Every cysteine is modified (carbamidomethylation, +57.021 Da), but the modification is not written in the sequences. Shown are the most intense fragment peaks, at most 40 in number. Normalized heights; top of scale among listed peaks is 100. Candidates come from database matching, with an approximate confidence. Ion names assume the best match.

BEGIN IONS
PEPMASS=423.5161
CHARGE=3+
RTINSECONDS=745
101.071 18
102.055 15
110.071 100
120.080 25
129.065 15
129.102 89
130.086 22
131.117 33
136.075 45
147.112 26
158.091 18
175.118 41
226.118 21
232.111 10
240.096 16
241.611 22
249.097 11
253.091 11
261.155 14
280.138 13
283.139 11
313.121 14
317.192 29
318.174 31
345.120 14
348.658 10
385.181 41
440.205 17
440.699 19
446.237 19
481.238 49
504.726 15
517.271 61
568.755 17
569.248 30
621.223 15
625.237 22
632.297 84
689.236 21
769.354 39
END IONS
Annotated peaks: 147.112 is y_1+, 261.155 is y_2+, 318.174 is y_3+, 481.238 is y_4+, 280.138 is b_3+, 689.236 is b_6+, 345.120 is b_6++, 129.102 is y_1-H2O+, 130.086 is y_1-NH3+, 625.237 is b_6-CH4SO+, 110.071 is immonium H, 136.075 is immonium Y
Peptide: AAHM(ox)M(ox)DVYGNK (confidence 99%)
Molecular formula: C52H81N15O18S2
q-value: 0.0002
Protein match: ACAD10 (MEDL_20512, A0A8S3RMB1)
Location: 275-285
Species: Mytilus edulis
Measured neutral mass: 1267.526 Da

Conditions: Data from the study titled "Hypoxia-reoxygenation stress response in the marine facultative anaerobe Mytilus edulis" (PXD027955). Biological source: Mytilus edulis. Sample details: material: digestive gland mitochondria; extract: phosphoprotein enrichment; treatment: normoxic control. Proteins were subjected to digestion with trypsin. What were the spectra measured on? Q Exactive.